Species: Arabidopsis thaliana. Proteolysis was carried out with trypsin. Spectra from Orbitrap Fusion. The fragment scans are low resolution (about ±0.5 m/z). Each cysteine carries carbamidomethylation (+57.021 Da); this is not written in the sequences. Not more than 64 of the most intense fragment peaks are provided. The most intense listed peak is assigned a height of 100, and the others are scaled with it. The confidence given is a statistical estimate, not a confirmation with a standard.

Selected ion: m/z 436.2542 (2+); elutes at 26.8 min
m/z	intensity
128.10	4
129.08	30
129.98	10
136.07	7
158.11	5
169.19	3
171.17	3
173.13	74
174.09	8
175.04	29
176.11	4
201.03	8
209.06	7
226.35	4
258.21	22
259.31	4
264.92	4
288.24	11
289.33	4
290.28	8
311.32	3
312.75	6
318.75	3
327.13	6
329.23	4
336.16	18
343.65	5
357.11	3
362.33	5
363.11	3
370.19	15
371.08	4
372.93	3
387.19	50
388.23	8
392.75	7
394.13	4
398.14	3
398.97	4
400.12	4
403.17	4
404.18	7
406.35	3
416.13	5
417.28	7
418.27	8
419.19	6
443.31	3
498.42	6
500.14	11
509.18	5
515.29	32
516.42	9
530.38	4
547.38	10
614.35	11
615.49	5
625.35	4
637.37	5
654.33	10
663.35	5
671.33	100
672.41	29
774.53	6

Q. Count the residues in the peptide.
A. Number of residues: 8.

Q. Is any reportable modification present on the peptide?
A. Modifications to report: none.

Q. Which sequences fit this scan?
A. SIGVKPDR (near certain, 99%)

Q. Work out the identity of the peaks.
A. y6 = 671.33; a2 = 173.13; y3 = 387.19; y4 = 515.29; y6 isotope = 672.41; y1 = 175.04; b3 = 258.21; y6++ = 336.16; y3-NH3 = 370.19; y5 = 614.35; y6-NH3 = 654.33; y4 isotope = 516.42; y2 = 290.28; y3 isotope = 388.23; b2 = 201.03; y5 isotope = 615.49; y1-NH3 = 158.11; y3-NH3 isotope = 371.08; b4 = 357.11